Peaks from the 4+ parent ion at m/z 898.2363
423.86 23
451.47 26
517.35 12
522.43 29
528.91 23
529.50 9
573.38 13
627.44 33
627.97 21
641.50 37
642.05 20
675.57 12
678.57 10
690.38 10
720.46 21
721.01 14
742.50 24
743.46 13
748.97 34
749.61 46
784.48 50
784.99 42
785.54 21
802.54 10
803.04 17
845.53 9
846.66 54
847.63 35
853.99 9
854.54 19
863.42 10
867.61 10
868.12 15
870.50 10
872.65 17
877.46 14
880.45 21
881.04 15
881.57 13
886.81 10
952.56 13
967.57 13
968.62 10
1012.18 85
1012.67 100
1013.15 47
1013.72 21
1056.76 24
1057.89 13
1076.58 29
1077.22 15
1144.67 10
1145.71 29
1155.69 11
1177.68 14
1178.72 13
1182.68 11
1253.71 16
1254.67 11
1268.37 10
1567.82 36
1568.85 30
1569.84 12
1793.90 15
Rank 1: [+304.2071]-YAGEESLQAWGAPQPPPPQPQPLPAGVAK[+304.2071]
P(correct): 99%
Formula: C153[13C]14H255N37[15N]4O46
Calculated monoisotopic mass: 3588.9226 Da
Share of listed intensity explained: 50%
Backbone bonds with an ion: 14 of 28
Protein: Retinoic acid-induced protein 1 (RAI1, Q7Z5J4)
Protein positions: 112-140
Taxon: Homo sapiens
Residues the ladder does not order: Y1-E5, S6-Q8, P13-P16, P17-Q19, P20-Q21, P22-L23, G26-V27
Ions assigned: y(1) +K[+304.2071] (451.47), y(2) +A (522.43), y(4) +GV (678.57), y(5) +A (749.61), y(6) +P (846.66), y(6)^2 (423.86), y(8) +PL (1056.76), y(8)^2 (528.91), y(10)^2 +PQ (641.50), y(13)^2 +PPQ (802.54), y(17)^2 (1012.18), y(19)^2 +GA (1076.58), b(5) (854.54), b(8) +SLQ (1182.68), b(9) +A (1253.71), b(9)^2 (627.44), b(10)^2 +W (720.46), b(11)^2 +G (748.97), b(12) +A (1567.82), b(12)^2 (784.48), y(6) iso1 (847.63), y(8) iso1 (1057.89), b(9) iso1 (1254.67), b(12) iso1 (1568.85)

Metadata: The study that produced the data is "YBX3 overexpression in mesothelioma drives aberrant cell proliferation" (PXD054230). The sample analysed here came from Homo sapiens. Sample conditions: material: cultured cells; extract: OOPS interface (RNA-bound proteins); mixed conditions: mesothelioma patient-derived cell lines 7T, 8T, 13T and healthy primary control cells. Peptides were generated by digestion with trypsin. The peptide ions were fragmented by CID; the mass spectrometer was Orbitrap Fusion Lumos. The fragment scans are low resolution (about ±0.5 m/z).